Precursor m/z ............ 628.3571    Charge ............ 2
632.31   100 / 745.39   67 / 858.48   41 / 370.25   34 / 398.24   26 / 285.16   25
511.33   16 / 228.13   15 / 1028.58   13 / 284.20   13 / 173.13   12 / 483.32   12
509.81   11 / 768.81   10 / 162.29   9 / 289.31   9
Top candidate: GGIGLLLPMQEK
Assignment confidence: 90%
Other candidates: nothing close
PTMs: none; Monoisotopic mass: 1254.7006 Da; Backbone bonds with an ion: 5 of 11; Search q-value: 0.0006; Source protein: Cleavage and polyadenylation specificity factor subunit 1 (CPSF1, Q10570); Precursor neutral mass: 1254.700 Da; Cleavage: one end was not made by the enzyme
Peak labels: 228.13 is b3, 284.20 is int(IGL), 285.16 is b4, 370.25 is a5, 398.24 is b5, 511.33 is b6, 632.31 is y5, 745.39 is y6, 858.48 is y7, 1028.58 is y9

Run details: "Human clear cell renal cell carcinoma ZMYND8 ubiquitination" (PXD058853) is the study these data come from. Organism: Homo sapiens. The study asks how the ubiquitin ligase adaptor SPOP modifies ZMYND8 in clear cell renal cell carcinoma and drives mTOR inhibitor resistance. For this dataset, tagged ZMYND8 was co-expressed with ubiquitin and SPOP in 293T cells and immunopurified (anti-HA or anti-Flag) to map ubiquitination sites. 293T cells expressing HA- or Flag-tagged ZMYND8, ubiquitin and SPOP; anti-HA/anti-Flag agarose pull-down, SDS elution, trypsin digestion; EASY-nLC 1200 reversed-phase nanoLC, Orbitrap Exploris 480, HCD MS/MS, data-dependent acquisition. Recorded for this sample: strain: HEK293T; material: cell lysate immunoprecipitate; genotype: overexpression of tagged ZMYND8, ubiquitin and SPOP. Proteins were proteolysed with trypsin. Processing: isotope clusters collapsed and converted to charge 1; other peaks left as measured.